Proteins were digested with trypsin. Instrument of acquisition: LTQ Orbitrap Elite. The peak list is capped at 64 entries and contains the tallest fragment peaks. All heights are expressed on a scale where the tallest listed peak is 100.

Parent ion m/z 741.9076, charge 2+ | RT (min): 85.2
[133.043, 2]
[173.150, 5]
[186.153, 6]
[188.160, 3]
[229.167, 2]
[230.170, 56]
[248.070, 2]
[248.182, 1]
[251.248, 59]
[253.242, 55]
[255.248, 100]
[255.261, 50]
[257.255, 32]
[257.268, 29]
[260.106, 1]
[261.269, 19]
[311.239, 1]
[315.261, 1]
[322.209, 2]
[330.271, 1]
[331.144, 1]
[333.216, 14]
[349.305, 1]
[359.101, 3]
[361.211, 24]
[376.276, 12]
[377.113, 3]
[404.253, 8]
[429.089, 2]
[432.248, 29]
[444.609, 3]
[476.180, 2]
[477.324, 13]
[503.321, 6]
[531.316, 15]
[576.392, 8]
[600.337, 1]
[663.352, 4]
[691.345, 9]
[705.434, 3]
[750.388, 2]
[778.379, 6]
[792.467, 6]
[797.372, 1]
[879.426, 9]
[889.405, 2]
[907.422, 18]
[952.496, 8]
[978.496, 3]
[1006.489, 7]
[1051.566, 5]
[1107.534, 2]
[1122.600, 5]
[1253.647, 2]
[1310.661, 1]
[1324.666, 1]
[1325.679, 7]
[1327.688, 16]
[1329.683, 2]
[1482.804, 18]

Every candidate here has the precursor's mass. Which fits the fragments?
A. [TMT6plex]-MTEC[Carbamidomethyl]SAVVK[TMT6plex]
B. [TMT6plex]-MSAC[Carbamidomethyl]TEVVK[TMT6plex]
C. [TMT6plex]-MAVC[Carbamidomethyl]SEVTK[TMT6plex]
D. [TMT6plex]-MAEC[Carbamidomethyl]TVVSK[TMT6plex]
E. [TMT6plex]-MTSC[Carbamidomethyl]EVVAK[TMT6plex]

C
Compare the matched b and y ions: 4 for A, 4 for B, 16 for C, 6 for D and 4 for E.

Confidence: 0.99
Ion assignments:
| m/z | ion |
|---|---|
| 133.043 | C(cam) immonium |
| 230.170 | whole tag |
| 331.144 | internal AVC[Carbamidomethyl] |
| 333.216 | a1 |
| 359.101 | internal C[Carbamidomethyl]SE-H2O |
| 361.211 | b1 |
| 376.276 | y1 |
| 377.113 | internal C[Carbamidomethyl]SE |
| 404.253 | a2 |
| 432.248 | b2 |
| 476.180 | internal VC[Carbamidomethyl]SE |
| 477.324 | y2 |
| 503.321 | a3 |
| 531.316 | b3 |
| 576.392 | y3 |
| 663.352 | a4 |
| 691.345 | b4 |
| 705.434 | y4 |
| 750.388 | a5 |
| 778.379 | b5 |
| 792.467 | y5 |
| 879.426 | a6 |
| 889.405 | b6-H2O |
| 907.422 | b6 |
| 952.496 | y6 |
| 978.496 | a7 |
| 1006.489 | b7 |
| 1051.566 | y7 |
| 1107.534 | b8 |
| 1122.600 | y8 |
| 1482.804 | p |